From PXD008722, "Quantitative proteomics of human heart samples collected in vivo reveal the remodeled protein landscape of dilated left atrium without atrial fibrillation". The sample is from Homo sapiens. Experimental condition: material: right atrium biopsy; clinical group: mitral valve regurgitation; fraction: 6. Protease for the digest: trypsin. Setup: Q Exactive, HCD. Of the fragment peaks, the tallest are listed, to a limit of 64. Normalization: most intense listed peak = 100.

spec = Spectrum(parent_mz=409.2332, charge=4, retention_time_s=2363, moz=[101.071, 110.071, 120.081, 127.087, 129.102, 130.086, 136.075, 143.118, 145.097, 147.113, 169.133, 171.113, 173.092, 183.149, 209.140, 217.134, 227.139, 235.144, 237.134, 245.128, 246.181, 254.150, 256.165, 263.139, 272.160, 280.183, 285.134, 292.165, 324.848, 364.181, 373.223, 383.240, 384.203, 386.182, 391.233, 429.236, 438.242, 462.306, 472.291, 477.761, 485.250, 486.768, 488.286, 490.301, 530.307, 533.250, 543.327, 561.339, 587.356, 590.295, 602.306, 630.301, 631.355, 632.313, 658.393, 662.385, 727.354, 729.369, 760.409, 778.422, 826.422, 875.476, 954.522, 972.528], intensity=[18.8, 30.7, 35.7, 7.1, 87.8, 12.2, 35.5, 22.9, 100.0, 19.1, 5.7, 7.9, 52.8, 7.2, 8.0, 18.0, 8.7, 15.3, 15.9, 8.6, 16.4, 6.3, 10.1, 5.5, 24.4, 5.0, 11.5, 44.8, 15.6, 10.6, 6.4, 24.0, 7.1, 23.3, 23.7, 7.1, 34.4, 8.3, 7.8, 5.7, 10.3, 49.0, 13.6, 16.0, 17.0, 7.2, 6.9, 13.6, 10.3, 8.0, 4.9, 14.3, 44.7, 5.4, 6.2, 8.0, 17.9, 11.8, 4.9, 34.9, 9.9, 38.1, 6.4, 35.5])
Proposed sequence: TAVYKVPPFTFHVK
Confidence in the match: confident, 99%
Mods: none; Formula: C81H120N18O18; Mass error: +0.5 ppm; Taxon: Homo sapiens; Observed mass: 1632.904 Da
Assignments:
110.071: imm H
120.081: imm F
129.102: y1-H2O
130.086: y1-NH3
136.075: imm Y
143.118: internal AV-CO
145.097: a2
147.113: y1
171.113: internal AV
173.092: b2
209.140: internal HV-CO
217.134: internal PF-CO
235.144: internal VY-CO
237.134: internal HV
245.128: internal PF
246.181: y2
254.150: b3-H2O
263.139: internal VY
272.160: b3
285.134: internal FH
292.165: internal YK
324.848: y8+++
383.240: y3
384.203: internal FHV
386.182: internal TFH
391.233: internal VYK
429.236: y7-H2O++
438.242: y7++
477.761: y8-H2O++
485.250: internal TFHV
486.768: y8++
488.286: internal YKVP
490.301: internal VYKV
530.307: y4
533.250: internal FTFH
590.295: internal PPFTF
630.301: internal PFTFH
631.355: y5
662.385: b6
727.354: internal PPFTFH
729.369: internal PFTFHV
760.409: y6-H2O
778.422: y6
875.476: y7
954.522: y8-H2O
972.528: y8